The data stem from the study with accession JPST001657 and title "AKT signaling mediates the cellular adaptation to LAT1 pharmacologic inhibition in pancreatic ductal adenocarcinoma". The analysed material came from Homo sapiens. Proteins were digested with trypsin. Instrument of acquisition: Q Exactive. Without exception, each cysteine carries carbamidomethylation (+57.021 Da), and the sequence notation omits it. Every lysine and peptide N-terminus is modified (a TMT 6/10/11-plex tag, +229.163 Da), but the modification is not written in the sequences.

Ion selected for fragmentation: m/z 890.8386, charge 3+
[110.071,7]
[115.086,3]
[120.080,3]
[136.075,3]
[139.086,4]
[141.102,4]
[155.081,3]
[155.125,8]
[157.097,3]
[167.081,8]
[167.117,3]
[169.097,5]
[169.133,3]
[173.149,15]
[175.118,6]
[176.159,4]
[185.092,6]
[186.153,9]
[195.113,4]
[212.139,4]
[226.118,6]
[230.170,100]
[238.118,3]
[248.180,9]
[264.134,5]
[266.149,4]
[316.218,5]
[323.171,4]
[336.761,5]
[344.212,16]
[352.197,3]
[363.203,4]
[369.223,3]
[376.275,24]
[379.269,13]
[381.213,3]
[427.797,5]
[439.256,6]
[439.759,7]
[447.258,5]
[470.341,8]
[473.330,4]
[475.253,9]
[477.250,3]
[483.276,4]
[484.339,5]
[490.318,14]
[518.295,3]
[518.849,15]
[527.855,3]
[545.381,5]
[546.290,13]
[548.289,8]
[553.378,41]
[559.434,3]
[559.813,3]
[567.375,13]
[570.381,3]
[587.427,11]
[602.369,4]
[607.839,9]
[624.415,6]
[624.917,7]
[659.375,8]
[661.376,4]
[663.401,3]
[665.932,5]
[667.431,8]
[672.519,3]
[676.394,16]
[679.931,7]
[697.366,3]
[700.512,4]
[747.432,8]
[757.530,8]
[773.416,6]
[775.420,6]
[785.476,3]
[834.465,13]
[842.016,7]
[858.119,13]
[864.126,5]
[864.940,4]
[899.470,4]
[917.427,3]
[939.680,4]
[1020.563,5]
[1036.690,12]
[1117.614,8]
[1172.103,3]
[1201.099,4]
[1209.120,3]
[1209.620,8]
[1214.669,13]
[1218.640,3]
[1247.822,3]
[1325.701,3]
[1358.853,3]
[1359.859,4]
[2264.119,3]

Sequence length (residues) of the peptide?
A total of 18 residues.

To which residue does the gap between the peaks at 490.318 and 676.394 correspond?
A difference of 186.076 is observed; it matches tryptophan (W), residue mass 186.079.

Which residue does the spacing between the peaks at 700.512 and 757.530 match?
With a residue mass of 57.021, glycine (G) matches the gap of 57.018.

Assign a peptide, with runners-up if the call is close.
KLGPIS[Phospho]PPQPPSVSAWNK
How sure: secure

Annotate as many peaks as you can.
230.170 tag ion; 376.275 y(1); 676.394 y(3); 518.849 b(6)-H3PO4 2+; 490.318 y(2); 1214.669 y(9); 567.375 b(7)-H3PO4 2+; 834.465 y(5); 379.269 b(3) 2+; 1036.690 b(6)-H3PO4; 587.427 b(1); 607.839 y(9) 2+; 747.432 y(4); 1117.614 y(8); 659.375 y(3)-NH3; 757.530 b(3); 679.931 b(9)-H3PO4 2+; 427.797 b(4) 2+; 1020.563 y(7); 484.339 b(5) 2+; 323.171 internal-PPQ; 700.512 b(2); 1359.859 b(9)-H3PO4 isotope; 672.519 a(2); 381.213 internal-PPSV; 1325.701 y(10)-NH3; 1358.853 b(9)-H3PO4; 559.434 a(1)

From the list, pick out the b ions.
b1, b2, b3, b4 and b5.

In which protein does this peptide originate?
Protein PRRC2C (PRRC2C, Q9Y520), residues 2008 to 2025.

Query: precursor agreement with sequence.
Calculation gives m/z 890.8378, hence an error of +0.9 ppm.